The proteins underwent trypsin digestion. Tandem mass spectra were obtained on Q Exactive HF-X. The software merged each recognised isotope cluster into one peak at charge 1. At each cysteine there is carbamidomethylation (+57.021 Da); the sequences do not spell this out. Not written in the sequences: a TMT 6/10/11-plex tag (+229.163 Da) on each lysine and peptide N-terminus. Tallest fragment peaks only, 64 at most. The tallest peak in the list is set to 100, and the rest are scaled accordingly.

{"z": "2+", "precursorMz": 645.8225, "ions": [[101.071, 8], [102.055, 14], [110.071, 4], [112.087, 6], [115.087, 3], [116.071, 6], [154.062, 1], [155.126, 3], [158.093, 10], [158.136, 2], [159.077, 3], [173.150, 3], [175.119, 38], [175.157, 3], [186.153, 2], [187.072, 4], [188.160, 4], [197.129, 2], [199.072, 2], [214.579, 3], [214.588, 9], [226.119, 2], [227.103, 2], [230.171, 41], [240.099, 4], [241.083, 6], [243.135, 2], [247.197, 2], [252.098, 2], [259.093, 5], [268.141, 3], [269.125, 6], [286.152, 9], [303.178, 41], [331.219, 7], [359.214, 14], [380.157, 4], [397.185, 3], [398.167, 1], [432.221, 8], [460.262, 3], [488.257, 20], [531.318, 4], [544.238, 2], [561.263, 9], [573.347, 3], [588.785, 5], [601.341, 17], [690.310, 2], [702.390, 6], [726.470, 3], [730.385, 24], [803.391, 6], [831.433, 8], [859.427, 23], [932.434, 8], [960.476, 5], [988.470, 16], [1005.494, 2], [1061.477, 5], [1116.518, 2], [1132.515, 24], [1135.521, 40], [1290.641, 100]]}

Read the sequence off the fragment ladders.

From precursor m/z 645.8225 and charge 2+, the neutral mass comes to 1289.630 Da.

y ions in order from the C-terminus, measured from water plus a proton (19.018):
y1 175.119: +156.101 = R
y2 303.178: +128.059 = Q
y3 432.221: +129.043 = E
y4 561.263: +129.042 = E
y5 690.310: +129.047 = E
y6 803.391: +113.081 = L/I
y7 932.434: +129.043 = E
Last y -> MH+ (whole peptide): 358.20 = E with the terminal +229.16

b ladder, read from the N-terminal end, beginning with a proton (1.007):
b1 359.214: +358.207 = E with the terminal +229.16
b2 488.257: +129.043 = E
b3 601.341: +113.084 = L/I
b4 730.385: +129.044 = E
b5 859.427: +129.042 = E
b6 988.470: +129.043 = E
b7 1116.518: +128.048 = Q
Step from the final b ion to the whole peptide (MH+ - H2O): 156.11 = R

The peptide comes out as EELEEEQR, calculated mass 1289.630 Da. Caveat: nothing in these steps tells L from I.

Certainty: 99%
Fragment assignments: 1290.641 [prec], 303.178 [y2], 230.171 [whole tag], 175.119 [y1], 730.385 [b4], 859.427 [b5], 488.257 [b2], 601.341 [b3], 988.470 [b6], 359.214 [b1], 102.055 [imm E], 158.093 [y1-NH3], 561.263 [y4], 286.152 [y2-NH3], 432.221 [y3], 932.434 [y7], 831.433 [a5], 101.071 [imm Q], 331.219 [a1], 803.391 [y6], 241.083 [internal EE-H2O], 112.087 [imm R-NH3], 702.390 [a4], 960.476 [a6], 259.093 [internal EE], 460.262 [a2], 573.347 [a3], 1116.518 [b7], 690.310 [y5], 243.135 [internal EL], 544.238 [y4-NH3]